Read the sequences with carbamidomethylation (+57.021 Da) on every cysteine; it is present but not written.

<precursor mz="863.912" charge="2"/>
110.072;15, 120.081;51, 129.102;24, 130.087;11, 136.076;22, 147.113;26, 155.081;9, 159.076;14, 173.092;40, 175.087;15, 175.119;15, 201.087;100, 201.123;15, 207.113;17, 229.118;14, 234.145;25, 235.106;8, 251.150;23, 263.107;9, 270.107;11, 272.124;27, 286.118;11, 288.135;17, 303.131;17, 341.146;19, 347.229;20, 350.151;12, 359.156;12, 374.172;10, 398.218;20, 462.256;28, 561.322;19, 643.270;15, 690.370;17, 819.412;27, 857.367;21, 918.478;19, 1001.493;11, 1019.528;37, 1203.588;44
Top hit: AEASFW(ox)TVEEVDLSK (prob. 0.75)
Neutral mass: 1725.809 Da
What each peak is: 120.081 (imm. F), 129.102 (y1-H2O), 130.087 (y1-NH3), 147.113 (y1), 159.076 (internal AS), 173.092 (a2), 201.087 (b2), 201.123 (internal TV), 207.113 (internal SF-CO), 229.118 (internal VE), 234.145 (y2), 235.106 (internal SF), 272.124 (b3), 341.146 (b4-H2O), 347.229 (y3), 350.151 (internal FW(ox)), 359.156 (b4), 462.256 (y4), 561.322 (y5), 690.370 (y6), 819.412 (y7), 918.478 (y8), 1019.528 (y9), 1203.588 (y10-H2O)

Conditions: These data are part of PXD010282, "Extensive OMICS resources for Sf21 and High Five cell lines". The study's record names Spodoptera frugiperda and Trichoplusia ni. Sample conditions: strain: Sf21; material: cells; extract: tryptic peptides, high pH reversed-phase prefractionated; method: MaxQuant Andromeda peak list, HCD FTMS. Cleaved with trypsin. Multiply charged fragments may be listed at their singly charged m/z, since the data were charge-deconvoluted.